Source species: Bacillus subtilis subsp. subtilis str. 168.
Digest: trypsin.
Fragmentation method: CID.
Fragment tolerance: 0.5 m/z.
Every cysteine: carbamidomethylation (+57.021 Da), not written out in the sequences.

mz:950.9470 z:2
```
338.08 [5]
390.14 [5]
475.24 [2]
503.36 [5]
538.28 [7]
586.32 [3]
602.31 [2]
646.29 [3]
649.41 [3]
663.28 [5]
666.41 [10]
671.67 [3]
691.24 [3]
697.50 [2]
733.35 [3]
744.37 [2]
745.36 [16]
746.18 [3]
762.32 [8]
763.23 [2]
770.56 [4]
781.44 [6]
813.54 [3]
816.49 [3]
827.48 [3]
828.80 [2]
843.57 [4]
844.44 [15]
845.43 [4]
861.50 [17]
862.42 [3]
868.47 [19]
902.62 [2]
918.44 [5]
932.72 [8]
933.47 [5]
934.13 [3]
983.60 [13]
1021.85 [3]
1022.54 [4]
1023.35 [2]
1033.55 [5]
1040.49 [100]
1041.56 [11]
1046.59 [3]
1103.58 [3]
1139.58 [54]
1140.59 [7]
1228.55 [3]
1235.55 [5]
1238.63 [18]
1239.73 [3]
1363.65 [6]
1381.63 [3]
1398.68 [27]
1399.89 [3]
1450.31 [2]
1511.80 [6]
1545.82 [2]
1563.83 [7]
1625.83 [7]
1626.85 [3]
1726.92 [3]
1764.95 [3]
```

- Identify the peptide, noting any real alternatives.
  FQNLCVVGDSDQSIYR
Match probability: 99%

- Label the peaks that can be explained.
  1040.49 [y(9)]; 1139.58 [y(10)]; 1398.68 [y(12)]; 868.47 [y(7)]; 1238.63 [y(11)]; 861.50 [b(7)]; 745.36 [b(6)-NH3]; 844.44 [b(7)-NH3]; 983.60 [y(8)]; 1041.56 [y(9) M+1]; 666.41 [y(5)]; 762.32 [b(6)]; 1140.59 [y(10) M+1]; 1563.83 [b(14)]; 538.28 [y(4)]; 1625.83 [y(14)]; 1511.80 [y(13)]; 781.44 [y(6)]; 1363.65 [b(12)]; 918.44 [b(8)]; 1033.55 [b(9)]; 1235.55 [b(11)]; 663.28 [b(5)]; 390.14 [b(3)]; 503.36 [b(4)]; 1022.54 [y(9)-H2O]; 843.57 [b(7)-H2O]; 845.43 [b(7)-NH3 M+1]; 1239.73 [y(11) M+1]; 1726.92 [b(15)]; 646.29 [b(5)-NH3]; 1626.85 [y(14) M+1]; 862.42 [b(7) M+1]; 1381.63 [y(12)-NH3]; 813.54 [y(14) 2+]; 649.41 [y(5)-NH3]; 746.18 [b(6)-NH3 M+1]; 1103.58 [b(10)-NH3]; 475.24 [a(4)]; 744.37 [b(6)-H2O]; 763.23 [b(6) M+1]; 1545.82 [b(14)-H2O]; 1023.35 [y(9)-H2O M+1]